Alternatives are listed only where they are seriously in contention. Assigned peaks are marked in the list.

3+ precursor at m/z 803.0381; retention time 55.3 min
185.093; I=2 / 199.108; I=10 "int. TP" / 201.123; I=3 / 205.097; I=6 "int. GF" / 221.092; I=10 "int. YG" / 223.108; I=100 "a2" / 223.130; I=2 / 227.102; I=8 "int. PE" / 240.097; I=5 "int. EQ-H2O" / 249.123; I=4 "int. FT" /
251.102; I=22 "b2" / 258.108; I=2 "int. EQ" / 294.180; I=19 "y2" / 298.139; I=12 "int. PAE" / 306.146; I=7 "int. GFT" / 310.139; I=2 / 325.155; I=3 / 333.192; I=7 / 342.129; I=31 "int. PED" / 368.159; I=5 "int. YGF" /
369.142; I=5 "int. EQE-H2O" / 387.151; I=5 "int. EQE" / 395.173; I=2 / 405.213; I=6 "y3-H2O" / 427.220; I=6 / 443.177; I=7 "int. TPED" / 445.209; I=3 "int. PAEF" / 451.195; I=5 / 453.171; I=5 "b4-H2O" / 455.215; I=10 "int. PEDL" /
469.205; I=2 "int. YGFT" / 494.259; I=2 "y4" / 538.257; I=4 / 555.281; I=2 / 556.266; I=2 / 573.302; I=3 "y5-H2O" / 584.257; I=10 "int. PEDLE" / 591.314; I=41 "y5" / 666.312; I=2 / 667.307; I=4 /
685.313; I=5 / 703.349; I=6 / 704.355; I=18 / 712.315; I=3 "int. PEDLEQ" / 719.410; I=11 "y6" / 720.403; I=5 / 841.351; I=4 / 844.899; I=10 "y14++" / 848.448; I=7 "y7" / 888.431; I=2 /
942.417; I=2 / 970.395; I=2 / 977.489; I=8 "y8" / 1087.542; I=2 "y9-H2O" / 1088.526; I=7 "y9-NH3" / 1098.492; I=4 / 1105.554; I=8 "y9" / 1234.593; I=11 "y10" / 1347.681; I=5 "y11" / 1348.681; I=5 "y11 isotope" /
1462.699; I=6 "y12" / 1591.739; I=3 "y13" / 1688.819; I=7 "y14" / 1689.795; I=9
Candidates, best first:
#1 SYYGFTPEDLEQEEKPAEFK (very high, 99%)
Calculated monoisotopic mass: 2406.0903 Da
Precursor error: +0.9 ppm
Share of listed intensity explained: 81%
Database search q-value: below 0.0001
From protein: Dynein heavy chain (LMXM_28_0610, E9AZM2)
Species: Leishmania mexicana
Precursor neutral mass: 2406.092 Da

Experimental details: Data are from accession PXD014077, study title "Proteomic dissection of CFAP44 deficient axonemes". Taxonomy: Leishmania mexicana MHOM/GT/2001/U1103. Conditions of this sample: strain: MHOM/GT/2001/U1103 Cas9 T7; material: flagellar skeletons (axonemes) of promastigotes; genotype: parental (Cas9 T7); extract: detergent- and salt-insoluble flagellar skeleton fraction. Digest: trypsin. Data were collected with HCD fragmentation on Q Exactive.